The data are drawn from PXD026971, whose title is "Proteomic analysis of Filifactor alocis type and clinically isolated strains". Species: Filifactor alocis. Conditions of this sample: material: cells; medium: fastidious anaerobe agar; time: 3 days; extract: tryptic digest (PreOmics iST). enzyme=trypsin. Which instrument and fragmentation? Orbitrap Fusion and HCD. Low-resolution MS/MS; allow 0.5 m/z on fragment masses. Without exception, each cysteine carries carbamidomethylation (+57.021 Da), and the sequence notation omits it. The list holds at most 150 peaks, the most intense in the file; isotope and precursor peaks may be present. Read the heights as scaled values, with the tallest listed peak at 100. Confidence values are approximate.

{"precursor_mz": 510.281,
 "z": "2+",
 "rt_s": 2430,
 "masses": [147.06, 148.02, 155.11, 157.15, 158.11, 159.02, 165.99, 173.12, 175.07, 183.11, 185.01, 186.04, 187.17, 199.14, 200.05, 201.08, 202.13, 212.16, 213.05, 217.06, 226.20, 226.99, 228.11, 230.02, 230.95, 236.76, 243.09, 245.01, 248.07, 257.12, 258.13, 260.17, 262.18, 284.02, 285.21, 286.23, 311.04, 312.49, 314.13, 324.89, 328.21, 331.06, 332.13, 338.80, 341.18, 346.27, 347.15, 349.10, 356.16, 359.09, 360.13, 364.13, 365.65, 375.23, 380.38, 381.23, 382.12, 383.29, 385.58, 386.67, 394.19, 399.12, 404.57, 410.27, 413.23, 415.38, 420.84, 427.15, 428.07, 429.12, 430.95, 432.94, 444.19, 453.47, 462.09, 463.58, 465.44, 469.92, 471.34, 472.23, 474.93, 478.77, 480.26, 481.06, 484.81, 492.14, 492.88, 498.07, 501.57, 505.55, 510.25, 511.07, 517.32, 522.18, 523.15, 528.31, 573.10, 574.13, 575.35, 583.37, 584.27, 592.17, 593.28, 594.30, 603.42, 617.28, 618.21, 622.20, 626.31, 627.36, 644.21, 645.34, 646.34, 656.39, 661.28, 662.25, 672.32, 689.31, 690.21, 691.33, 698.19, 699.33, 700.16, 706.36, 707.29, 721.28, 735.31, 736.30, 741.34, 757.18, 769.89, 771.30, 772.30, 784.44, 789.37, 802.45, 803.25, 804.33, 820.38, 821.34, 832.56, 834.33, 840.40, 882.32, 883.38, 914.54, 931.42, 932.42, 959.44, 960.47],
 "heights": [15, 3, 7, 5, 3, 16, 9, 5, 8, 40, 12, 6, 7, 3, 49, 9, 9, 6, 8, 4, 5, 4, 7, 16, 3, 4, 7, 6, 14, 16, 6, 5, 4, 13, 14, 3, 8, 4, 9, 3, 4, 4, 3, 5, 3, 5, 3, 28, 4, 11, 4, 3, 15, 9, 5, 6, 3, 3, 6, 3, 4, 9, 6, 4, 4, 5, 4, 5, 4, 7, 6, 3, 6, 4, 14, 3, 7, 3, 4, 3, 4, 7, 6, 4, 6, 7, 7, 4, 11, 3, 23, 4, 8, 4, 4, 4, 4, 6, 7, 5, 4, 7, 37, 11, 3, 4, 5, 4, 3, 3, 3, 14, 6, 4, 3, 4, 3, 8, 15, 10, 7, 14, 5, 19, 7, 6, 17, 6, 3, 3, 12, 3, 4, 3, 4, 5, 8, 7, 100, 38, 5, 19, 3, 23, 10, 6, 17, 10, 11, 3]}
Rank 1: AQNIMLTTK
ID confidence: 0.99
Mods: none | Theoretical neutral mass: 1018.5481 Da | Explained intensity: 34% | Bonds covered: 7 of 8 | Source protein: non-specific serine/threonine protein kinase (HMPREF0389_00441, D6GS84) | Protein positions: 139-147 | Neutral mass: 1018.547 Da | Order not shown by the fragments: A1-Q2
Peak assignments: y1 at 147.06 | y2 at 248.07 | y3 at 349.10 | y4 at 462.09 | y5 at 593.28 | y6 at 706.36 | y7 at 820.38 | b2 at 200.05 | b3 at 314.13 | b4 at 427.15 | b7 at 772.30 | y4-H2O at 444.19 | y6-NH3 at 689.31 | y8-NH3 at 931.42 | b2-NH3 at 183.11 | y5 13C at 594.30 | y6 13C at 707.29 | y7 13C at 821.34 | y8-NH3 13C at 932.42